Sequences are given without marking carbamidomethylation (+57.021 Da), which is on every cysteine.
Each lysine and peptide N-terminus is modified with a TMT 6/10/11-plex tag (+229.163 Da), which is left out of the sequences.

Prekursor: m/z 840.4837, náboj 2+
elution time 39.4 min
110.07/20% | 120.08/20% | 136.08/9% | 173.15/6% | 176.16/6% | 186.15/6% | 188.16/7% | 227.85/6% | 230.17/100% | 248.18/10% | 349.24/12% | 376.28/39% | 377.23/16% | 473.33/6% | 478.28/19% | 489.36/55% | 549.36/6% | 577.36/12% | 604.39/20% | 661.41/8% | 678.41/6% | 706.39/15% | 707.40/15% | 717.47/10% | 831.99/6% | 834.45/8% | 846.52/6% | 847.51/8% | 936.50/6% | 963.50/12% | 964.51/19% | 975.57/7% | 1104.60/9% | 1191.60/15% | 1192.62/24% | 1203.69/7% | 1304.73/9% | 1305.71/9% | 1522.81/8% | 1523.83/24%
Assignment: FTVEQEIDLK
Confidence: secure
Could also be: none found
Formula: C71[13C]8H128N14[15N]2O23
Precursor mass error: -1.1 ppm
Explained intensity: 59%
Bond coverage: 8 of 9
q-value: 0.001
Source protein: Neuroserpin (SERPINI1, Q99574)
Protein's organism: Homo sapiens
Peaks accounted for: 230.17 whole tag; 489.36 y2; 376.28 y1; 604.39 y3; 120.08 imm F; 478.28 b2; 706.39 b4; 1191.60 b8; 963.50 b6; 577.36 b3; 349.24 a1; 717.47 y4; 834.45 b5; 549.36 a3; 678.41 a4; 846.52 y5

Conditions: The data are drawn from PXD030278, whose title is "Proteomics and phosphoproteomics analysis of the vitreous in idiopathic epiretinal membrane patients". The sample analysed here came from Homo sapiens. Protease for the digest: trypsin. Spectra were acquired by HCD fragmentation; the instrument was Orbitrap Exploris 480.